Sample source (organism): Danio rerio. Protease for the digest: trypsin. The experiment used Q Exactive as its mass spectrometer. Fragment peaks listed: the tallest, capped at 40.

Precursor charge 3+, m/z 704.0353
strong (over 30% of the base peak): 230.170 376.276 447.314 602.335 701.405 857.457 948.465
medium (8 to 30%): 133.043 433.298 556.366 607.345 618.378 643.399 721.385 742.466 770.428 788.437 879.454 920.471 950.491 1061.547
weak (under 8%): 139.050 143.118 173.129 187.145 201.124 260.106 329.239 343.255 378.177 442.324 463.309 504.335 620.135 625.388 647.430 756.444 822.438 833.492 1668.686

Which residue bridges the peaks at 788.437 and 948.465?
A gap of 160.028 fits cysteine (C) with carbamidomethylation, residue mass 160.031.

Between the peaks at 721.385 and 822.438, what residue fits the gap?
Difference 101.053, in line with threonine (T) (residue mass 101.048).

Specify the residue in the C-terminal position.
Lysine, symbol K.

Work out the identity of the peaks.
y1 +K(tmt) 376.276 | y2 +A 447.314 | y3 +C(cam) 607.345 | y4 +N 721.385 | y5 +T 822.438 | y6 +G 879.454 | y7 +A 950.491 | b1 +(tmt)-L 343.255 | b4 +GSD 602.335 | b5 +V 701.405 | b6 +S 788.437 | b7 +C(cam) 948.465 | b8 +L 1061.547 | b6-H2O 770.428 | a7 920.471 | C(cam) immonium 133.043 | cleaved tag 230.170

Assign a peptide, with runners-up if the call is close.
* (tmt)-LGSDVSC(cam)LVAGTNC(cam)AK(tmt), probability 0.99

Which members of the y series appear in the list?
y1, y2, y3, y4, y5, y6 and y7.

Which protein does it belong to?
Electron transfer flavoprotein subunit alpha (etfa, Q7ZUS9), residues 48 to 63.